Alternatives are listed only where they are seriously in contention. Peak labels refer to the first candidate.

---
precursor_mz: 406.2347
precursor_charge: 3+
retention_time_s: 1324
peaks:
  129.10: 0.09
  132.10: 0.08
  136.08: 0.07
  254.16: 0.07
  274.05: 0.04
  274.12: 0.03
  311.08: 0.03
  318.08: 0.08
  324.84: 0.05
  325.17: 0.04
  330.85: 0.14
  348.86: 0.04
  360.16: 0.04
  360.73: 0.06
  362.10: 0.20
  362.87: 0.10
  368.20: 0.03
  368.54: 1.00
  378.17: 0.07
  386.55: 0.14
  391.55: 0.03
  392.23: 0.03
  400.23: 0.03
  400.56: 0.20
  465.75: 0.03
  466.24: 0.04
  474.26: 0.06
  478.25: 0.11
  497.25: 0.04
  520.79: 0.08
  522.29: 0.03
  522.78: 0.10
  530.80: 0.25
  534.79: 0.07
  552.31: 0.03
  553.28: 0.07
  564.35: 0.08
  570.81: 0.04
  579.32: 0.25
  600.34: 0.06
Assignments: 530.80 y8 2+, 400.56 precursor-NH3 3+, 478.25 b7-NH3 2+, 132.10 y1, 564.35 y4, 534.79 b8-NH3 2+, 136.08 imm. Y, 254.16 b2, 360.73 y5 2+, 497.25 b4, 368.20 b3, 522.29 y8-NH3 2+, 400.23 precursor-H2O 3+
Best match: RPNERYRLL
Reliability: very high
Other possibilities: n/a
Modifications: none
Elemental formula: C53H89N19O14
Error: -1.1 ppm
Matched intensity: 27%
Protein: Rho GTPase-activating protein 27 (ARHGAP27, Q6ZUM4)
Organism: Homo sapiens
Measured neutral mass: 1215.682 Da

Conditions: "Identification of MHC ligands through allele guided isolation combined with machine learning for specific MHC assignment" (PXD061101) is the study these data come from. Organism of origin: Homo sapiens. Experimental condition: strain: LP-1; material: cell line MHC class I immunopeptides; extract: 50% acetonitrile C18 elution. The samples were not digested with a protease. Acquired on Q Exactive with HCD.